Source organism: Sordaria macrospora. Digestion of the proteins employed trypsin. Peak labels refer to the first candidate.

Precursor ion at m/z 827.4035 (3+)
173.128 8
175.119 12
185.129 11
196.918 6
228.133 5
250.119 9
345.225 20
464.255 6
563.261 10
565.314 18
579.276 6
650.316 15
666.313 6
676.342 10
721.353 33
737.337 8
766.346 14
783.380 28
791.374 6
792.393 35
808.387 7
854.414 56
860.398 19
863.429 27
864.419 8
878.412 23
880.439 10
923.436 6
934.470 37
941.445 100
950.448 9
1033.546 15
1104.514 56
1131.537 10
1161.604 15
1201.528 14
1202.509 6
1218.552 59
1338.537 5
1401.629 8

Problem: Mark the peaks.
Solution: y1 +R 175.12, y3 +GL 345.23, y5 +GY 565.31, y6 +W(+31.99) 783.38, y7 +A 854.41, y8 +S 941.45, y9 +Y 1104.51, y10 +N 1218.55, y11^2 +L 666.31, b2 +LA 185.13, b5 +AC(+57.02)F 563.26, b6 +L 676.34, b7 +D 791.37, b8 +S 878.41, y6-NH3 766.35, y8-H2O 923.44, y10-NH3 1201.53, y12-NH3 1401.63, y17-H2O^2 950.45, b8-H2O 860.40, b11-H2O 1131.54, internal LN 228.13

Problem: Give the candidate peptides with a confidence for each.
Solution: LAAC(+57.02)FLDSLASLNYSAW(+31.99)GYGLR (fairly high)

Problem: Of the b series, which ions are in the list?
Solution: b2, b5, b6, b7 and b8.